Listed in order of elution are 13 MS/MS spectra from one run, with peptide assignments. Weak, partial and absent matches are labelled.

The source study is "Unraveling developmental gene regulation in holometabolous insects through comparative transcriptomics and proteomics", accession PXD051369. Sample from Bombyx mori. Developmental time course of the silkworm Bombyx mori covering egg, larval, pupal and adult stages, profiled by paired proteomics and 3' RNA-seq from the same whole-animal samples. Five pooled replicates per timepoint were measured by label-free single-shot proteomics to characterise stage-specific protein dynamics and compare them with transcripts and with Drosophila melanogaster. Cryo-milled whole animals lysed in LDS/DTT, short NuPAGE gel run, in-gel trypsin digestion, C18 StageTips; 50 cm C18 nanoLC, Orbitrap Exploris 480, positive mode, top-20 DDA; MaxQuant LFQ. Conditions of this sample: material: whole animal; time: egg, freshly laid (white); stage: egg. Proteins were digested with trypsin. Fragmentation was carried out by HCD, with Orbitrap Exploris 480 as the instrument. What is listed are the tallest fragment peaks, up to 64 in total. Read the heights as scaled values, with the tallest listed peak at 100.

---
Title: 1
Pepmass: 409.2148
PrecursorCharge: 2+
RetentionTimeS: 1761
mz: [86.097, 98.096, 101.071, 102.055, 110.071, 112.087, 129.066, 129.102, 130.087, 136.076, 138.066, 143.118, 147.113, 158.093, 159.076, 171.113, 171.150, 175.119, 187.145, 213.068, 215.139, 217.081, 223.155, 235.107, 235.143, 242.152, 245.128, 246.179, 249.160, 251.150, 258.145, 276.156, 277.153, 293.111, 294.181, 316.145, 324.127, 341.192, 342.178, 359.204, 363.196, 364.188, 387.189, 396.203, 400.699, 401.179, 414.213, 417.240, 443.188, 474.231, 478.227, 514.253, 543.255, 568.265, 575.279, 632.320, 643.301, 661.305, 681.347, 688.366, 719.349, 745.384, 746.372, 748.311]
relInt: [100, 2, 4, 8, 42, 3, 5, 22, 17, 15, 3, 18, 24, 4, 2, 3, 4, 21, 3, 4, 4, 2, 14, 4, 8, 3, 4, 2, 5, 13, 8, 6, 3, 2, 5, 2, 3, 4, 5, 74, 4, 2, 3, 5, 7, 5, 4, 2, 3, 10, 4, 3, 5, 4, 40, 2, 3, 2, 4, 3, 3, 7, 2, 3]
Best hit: AGITDPSR at M+1
Estimated probability: 0.99
Annotated peaks: 86.097 L/I immonium; 359.204 y3; 575.279 y5; 175.119 y1; 143.118 int(GI-CO); 474.231 y4; 745.384 y7; 129.066 b2; 342.178 y3-NH3; 245.128 y2-NH3; 101.071 a2; 215.139 int(IT); 341.192 y3-H2O; 158.093 y1-NH3; 187.145 int(IT-CO); 688.366 y6; 112.087 R-NH3 immonium; 387.189 int(GITD); 242.152 b3; 171.113 int(GI); 217.081 int(TD); 364.188 y7-H2O++

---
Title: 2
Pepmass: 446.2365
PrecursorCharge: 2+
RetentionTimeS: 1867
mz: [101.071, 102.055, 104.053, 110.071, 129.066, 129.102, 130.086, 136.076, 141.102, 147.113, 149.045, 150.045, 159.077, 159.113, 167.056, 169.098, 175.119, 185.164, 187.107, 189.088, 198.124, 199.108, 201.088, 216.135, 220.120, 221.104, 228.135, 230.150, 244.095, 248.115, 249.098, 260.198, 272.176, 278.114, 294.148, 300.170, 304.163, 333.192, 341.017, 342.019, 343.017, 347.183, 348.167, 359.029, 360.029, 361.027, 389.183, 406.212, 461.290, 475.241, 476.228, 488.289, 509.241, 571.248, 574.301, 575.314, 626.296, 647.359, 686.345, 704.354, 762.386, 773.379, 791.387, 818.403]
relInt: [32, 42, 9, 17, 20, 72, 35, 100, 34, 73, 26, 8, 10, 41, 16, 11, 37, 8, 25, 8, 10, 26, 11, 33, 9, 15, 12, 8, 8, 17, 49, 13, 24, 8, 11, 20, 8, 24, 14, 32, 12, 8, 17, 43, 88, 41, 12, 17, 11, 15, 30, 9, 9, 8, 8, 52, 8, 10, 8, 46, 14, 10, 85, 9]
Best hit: VSESAIER at M+1
Estimated probability: 0.99
Annotated peaks: 791.387 y7; 575.314 y5; 704.354 y6; 102.055 E immonium; 159.113 a2; 175.119 y1; 187.107 b2; 169.098 b2-H2O; 773.379 y7-H2O; 488.289 y4; 304.163 y2; 686.345 y6-H2O

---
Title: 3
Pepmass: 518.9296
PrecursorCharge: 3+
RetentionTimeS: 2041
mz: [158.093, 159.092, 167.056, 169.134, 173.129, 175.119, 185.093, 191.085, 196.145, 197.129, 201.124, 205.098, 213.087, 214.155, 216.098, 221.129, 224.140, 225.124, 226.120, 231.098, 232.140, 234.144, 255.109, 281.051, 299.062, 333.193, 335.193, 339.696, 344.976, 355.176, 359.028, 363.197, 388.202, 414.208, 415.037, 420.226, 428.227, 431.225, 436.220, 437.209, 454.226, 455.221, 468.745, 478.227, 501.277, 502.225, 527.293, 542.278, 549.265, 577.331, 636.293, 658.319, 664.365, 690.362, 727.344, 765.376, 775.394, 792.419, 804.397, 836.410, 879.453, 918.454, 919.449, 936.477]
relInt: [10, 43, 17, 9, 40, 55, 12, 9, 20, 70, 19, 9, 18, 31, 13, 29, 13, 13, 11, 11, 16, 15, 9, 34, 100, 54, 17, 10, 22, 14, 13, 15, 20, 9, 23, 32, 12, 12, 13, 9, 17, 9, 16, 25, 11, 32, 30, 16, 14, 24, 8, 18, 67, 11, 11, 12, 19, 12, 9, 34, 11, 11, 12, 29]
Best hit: QIETFGSQSGK(cam)TSK
Estimated probability: 0.70
Annotated peaks: 664.365 y6; 159.092 y3-H2O++; 214.155 a2; 936.477 y9; 577.331 y5; 388.202 y7-NH3++; 775.394 y7-NH3; 658.319 b6-H2O; 335.193 y3; 454.226 b4-H2O; 542.278 y10++; 468.745 y9++; 234.144 y2; 224.140 b2-H2O; 225.124 b2-NH3; 919.449 y9-NH3; 792.419 y7; 431.225 y8-H2O++; 879.453 y8; 918.454 y9-H2O

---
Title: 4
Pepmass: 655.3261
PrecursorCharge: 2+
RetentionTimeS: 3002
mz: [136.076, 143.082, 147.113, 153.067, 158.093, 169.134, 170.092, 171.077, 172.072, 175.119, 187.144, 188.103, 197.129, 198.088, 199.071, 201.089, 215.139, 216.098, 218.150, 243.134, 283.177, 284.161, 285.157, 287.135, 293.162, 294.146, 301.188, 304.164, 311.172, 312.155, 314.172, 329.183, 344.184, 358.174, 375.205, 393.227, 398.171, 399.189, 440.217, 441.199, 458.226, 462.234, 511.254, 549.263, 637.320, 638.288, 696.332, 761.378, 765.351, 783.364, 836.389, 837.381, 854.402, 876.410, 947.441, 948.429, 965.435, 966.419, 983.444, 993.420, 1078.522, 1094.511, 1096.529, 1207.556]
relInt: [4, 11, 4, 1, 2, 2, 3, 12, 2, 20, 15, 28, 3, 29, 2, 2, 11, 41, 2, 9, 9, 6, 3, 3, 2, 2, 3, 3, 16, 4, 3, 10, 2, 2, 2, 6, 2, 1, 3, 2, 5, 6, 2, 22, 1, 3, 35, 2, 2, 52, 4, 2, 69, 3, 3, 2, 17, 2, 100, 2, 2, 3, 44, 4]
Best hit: TLFADAEKEER at M+1
Estimated probability: 0.75
Annotated peaks: 175.119 y1; 187.144 a2; 215.139 b2; 1094.511 y9; 197.129 b2-H2O; 947.441 y8; 876.410 y7; 287.135 y2-NH3; 304.164 y2; 158.093 y1-NH3; 761.378 y6

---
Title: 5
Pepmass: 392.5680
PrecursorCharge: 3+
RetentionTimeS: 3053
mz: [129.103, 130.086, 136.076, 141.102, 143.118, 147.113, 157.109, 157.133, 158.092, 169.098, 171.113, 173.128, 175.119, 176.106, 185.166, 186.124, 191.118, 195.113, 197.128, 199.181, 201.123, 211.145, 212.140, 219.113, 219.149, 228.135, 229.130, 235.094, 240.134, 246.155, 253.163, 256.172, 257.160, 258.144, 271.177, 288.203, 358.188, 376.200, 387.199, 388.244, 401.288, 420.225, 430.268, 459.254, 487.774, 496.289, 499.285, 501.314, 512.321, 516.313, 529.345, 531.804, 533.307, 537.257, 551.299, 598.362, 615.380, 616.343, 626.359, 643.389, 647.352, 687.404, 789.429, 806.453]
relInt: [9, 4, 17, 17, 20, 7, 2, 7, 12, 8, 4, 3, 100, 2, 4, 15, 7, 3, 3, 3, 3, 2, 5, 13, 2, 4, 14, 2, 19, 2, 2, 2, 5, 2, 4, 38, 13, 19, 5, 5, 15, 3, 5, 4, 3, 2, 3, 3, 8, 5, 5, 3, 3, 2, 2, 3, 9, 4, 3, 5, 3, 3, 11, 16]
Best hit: LAK(cam)YNQILR
Estimated probability: 0.70
Close rivals: (cam)-LAKYNQILR 0.05
Localization is not certain.
Annotated peaks under the best match: 175.119 y1; 288.203 y2; 136.076 Y immonium; 806.453 y6; 401.288 y3; 158.092 y1-NH3; 789.429 y6-NH3; 512.321 y4-NH3; 157.133 a2; 257.160 int(AK(cam)); 643.389 y5; 529.345 y4; 271.177 y2-NH3; 647.352 b5; 626.359 y5-NH3; 531.804 y8++; 533.307 b4; 487.774 y7-NH3++; 420.225 int(AK(cam)Y); 496.289 y7++; 157.109 y1-H2O

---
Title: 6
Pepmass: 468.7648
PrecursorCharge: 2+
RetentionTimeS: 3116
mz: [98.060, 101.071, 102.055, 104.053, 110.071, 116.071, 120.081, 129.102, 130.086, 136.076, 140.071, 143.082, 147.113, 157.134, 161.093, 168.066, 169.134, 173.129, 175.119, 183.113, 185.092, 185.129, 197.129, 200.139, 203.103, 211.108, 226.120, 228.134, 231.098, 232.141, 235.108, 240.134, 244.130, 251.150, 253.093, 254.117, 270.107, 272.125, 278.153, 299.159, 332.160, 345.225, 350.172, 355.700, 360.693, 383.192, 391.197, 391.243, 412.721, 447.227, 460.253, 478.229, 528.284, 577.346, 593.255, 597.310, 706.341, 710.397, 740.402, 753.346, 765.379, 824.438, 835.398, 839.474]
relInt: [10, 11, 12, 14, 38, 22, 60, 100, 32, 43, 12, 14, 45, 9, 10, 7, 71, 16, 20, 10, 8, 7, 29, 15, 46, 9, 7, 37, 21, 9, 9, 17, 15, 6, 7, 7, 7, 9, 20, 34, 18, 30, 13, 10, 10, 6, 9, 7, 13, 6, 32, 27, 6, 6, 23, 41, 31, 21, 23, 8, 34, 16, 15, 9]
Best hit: PVYSVIMK
Estimated probability: 0.99
Annotated peaks: 129.102 y1-H2O; 169.134 a2; 147.113 y1; 136.076 Y immonium; 130.086 y1-NH3; 460.253 parent-NH3++; 197.129 b2; 740.402 y6; 278.153 y2; 332.160 int(VYS-H2O); 104.053 M immonium; 350.172 int(VYS); 839.474 y7; 391.243 y3; 447.227 b4; 577.346 y5; 528.284 b5-H2O

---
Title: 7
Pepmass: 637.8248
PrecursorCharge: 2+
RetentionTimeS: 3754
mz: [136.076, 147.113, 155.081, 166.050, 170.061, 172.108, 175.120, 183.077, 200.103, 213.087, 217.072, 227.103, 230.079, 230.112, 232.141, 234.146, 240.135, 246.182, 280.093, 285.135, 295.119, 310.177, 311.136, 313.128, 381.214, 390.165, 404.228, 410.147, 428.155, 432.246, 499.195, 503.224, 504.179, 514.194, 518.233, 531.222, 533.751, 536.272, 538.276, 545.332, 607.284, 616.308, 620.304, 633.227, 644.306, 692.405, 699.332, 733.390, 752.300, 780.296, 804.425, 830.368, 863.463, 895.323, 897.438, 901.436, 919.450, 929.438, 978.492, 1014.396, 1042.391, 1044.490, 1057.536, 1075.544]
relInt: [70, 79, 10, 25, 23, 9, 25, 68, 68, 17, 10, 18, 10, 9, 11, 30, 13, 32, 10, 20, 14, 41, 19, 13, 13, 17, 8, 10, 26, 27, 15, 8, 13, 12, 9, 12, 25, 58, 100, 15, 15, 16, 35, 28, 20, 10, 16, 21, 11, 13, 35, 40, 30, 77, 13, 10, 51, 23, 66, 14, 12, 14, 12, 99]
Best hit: AQPN(deam)GNFIGEVK
Estimated probability: 0.99
Annotated peaks: 538.276 y10++; 1075.544 y10; 147.113 y1; 200.103 b2; 183.077 b2-NH3; 978.492 y9; 246.182 y2; 863.463 y8; 432.246 y4; 644.306 int(PN(deam)GNFI); 545.332 y5; 1057.536 y10-H2O; 531.222 int(PN(deam)GNF); 692.405 y6; 172.108 a2

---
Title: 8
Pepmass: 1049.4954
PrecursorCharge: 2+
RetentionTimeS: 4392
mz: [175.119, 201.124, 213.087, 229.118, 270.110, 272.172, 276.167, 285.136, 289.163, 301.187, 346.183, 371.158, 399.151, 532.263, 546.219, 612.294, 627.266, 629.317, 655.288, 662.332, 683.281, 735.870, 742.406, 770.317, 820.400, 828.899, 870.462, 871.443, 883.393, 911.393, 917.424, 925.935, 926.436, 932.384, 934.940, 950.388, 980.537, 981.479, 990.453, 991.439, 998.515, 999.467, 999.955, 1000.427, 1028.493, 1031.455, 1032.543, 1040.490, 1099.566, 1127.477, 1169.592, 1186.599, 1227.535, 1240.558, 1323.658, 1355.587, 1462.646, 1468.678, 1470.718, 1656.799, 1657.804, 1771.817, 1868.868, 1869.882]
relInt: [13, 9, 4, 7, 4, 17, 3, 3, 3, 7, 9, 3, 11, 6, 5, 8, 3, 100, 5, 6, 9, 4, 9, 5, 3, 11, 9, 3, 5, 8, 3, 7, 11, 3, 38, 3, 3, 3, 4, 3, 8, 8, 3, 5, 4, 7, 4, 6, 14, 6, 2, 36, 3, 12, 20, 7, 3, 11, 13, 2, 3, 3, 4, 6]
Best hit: VEPDGEFHSTQQIPWGNR at M+1
Estimated probability: 0.99
Annotated peaks: 629.317 y5; 934.940 y16++; 1186.599 y10; 1323.658 y11; 1099.566 y9; 175.119 y1; 1470.718 y12; 1468.678 b13; 926.436 y16-NH3++; 399.151 int(EPDG); 828.899 y14++; 201.124 a2; 742.406 y6; 683.281 int(PDGEFH); 346.183 y3; 870.462 y7; 999.467 y17++; 998.515 y8; 911.393 b8; 612.294 y5-NH3; 1355.587 b12; 229.118 b2; 925.935 y16-H2O++; 1869.882 y16 isotope; 662.332 y11++; 1040.490 parent-NH3++; 532.263 y4; 883.393 a8; 546.219 int(PDGEF); 213.087 int(PD); 990.453 y17-H2O++; 1868.868 y16; 270.110 int(PDG); 735.870 y12++; 1657.804 y14 isotope; 981.479 y8-NH3; 289.163 y2; 1227.535 b11; 1771.817 y15; 285.136 int(FH); 627.266 b6; 1656.799 y14

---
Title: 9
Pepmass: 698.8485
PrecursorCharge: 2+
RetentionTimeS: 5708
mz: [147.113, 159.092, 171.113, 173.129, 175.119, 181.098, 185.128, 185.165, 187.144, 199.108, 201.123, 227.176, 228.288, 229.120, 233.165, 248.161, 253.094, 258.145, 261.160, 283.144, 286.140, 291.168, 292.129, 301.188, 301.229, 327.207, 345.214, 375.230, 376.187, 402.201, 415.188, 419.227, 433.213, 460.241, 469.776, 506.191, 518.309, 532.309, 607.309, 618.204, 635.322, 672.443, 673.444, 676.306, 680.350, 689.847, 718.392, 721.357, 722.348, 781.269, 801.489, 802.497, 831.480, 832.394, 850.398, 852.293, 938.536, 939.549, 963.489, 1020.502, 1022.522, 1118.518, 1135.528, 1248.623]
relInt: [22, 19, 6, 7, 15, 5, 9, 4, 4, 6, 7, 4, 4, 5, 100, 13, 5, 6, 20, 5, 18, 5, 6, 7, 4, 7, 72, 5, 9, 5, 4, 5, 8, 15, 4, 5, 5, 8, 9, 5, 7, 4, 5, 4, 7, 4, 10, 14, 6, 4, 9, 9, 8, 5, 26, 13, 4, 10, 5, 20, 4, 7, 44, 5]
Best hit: FISTSAHLYDNK at M+1
Estimated probability: 0.35
Annotated peaks: 233.165 a2; 147.113 y1; 261.160 b2; 607.309 b6; 376.187 y3; 1118.518 y10-NH3; 1248.623 y11

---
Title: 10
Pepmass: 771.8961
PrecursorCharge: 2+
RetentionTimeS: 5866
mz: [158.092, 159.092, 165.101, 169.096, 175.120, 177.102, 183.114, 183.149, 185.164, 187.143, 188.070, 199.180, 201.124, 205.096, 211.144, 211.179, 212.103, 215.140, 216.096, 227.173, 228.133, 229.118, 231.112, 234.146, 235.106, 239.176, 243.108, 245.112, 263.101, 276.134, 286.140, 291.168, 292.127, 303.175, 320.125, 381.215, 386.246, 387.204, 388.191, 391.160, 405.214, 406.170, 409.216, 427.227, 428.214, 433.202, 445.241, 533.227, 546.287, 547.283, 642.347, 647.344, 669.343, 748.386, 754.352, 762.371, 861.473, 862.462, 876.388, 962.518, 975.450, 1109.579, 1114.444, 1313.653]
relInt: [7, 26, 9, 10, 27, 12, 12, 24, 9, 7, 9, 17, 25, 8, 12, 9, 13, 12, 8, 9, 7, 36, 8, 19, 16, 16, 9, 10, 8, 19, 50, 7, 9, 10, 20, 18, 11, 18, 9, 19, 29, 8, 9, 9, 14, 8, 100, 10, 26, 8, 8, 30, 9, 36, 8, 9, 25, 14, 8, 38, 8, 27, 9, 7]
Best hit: LDGFFTLTTTPNSK at M+1
Estimated probability: 0.99
Annotated peaks: 445.241 y4; 286.140 b3; 962.518 y9; 229.118 b2; 748.386 y7; 647.344 y6; 405.214 a4; 1109.579 y10; 546.287 y5; 201.124 a2; 861.473 y8; 320.125 int(DGF); 234.146 y2; 428.214 y4-NH3; 212.103 int(PN); 215.140 int(TL); 177.102 int(GF-CO); 427.227 y4-H2O; 205.096 int(GF); 433.202 b4; 1313.653 y12; 187.143 int(TL-CO)

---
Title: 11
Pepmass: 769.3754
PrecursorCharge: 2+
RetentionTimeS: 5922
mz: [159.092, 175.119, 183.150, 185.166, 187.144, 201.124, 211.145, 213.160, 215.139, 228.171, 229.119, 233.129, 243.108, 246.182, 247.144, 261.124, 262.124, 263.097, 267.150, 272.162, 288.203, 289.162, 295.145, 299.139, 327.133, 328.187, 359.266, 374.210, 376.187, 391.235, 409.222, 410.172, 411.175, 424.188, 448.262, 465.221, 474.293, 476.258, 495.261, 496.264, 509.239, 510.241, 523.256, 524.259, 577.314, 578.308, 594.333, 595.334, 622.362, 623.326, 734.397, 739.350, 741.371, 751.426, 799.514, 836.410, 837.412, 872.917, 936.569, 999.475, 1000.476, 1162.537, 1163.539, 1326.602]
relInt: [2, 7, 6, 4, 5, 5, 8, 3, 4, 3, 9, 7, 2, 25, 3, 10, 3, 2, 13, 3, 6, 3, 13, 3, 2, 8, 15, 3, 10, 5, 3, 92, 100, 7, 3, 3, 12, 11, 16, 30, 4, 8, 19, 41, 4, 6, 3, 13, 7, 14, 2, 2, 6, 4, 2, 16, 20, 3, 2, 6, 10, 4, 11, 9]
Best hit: LPYYYPMSAFQR at M+2
Estimated probability: 0.80
Annotated peaks: 837.412 y7 isotope; 836.410 y7; 1163.539 y9 isotope; 1000.476 y8 isotope; 211.145 b2; 175.119 y1; 999.475 y8; 183.150 a2; 1162.537 y9; 374.210 b3; 739.350 y6

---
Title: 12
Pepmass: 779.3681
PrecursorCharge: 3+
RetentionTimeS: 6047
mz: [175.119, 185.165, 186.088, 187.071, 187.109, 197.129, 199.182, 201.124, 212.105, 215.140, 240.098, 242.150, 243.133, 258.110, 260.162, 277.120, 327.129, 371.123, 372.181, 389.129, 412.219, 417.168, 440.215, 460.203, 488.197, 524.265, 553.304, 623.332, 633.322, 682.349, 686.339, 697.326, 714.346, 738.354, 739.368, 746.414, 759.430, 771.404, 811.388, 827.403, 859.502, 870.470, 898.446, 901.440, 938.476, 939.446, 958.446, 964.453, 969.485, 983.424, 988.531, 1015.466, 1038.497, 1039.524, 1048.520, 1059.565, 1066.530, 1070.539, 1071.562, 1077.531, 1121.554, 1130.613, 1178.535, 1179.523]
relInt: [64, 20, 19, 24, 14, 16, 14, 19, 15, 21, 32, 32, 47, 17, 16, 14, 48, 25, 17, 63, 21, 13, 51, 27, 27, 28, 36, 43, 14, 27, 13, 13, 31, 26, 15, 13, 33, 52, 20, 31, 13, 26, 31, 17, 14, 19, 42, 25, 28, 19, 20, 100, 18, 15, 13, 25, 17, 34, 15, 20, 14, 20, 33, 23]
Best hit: NAYDHLLAASTYGGYDVWYR at M+1
Estimated probability: 0.99
Annotated peaks: 1015.466 y8; 175.119 y1; 623.332 y4; 958.446 y7; 1178.535 y9; 898.446 b8; 827.403 b7; 969.485 b9; 524.265 y3; 738.354 y5; 811.388 y14++; 186.088 b2; 1038.497 b10-H2O

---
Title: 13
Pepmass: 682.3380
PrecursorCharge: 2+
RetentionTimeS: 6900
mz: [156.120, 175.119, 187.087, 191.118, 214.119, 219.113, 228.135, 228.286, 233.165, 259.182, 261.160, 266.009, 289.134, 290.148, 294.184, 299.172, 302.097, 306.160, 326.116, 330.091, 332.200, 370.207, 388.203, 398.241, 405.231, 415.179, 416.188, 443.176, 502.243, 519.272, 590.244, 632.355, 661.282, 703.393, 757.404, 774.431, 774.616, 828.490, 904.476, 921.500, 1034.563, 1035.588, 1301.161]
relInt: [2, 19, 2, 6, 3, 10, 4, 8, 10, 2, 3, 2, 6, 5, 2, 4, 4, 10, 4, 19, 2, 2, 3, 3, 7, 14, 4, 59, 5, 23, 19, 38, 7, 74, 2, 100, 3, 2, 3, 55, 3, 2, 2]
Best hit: C(pyrocam)WLFAALNVMR
Estimated probability: 0.75
Annotated peaks: 774.431 y7; 703.393 y6; 443.176 b3; 921.500 y8; 632.355 y5; 519.272 y4; 330.091 b2; 175.119 y1; 590.244 b4; 415.179 a3; 219.113 int(FA); 233.165 int(LF-CO); 306.160 y2; 661.282 b5; 405.231 y3; 191.118 int(FA-CO); 289.134 y2-NH3; 290.148 int(FAA); 502.243 y4-NH3; 302.097 a2; 299.172 int(ALN); 228.135 int(LN); 261.160 int(LF); 214.119 int(NV); 904.476 y8-NH3; 388.203 y3-NH3; 398.241 int(ALNV); 757.404 y7-NH3; 370.207 int(AALN); 332.200 int(LFA)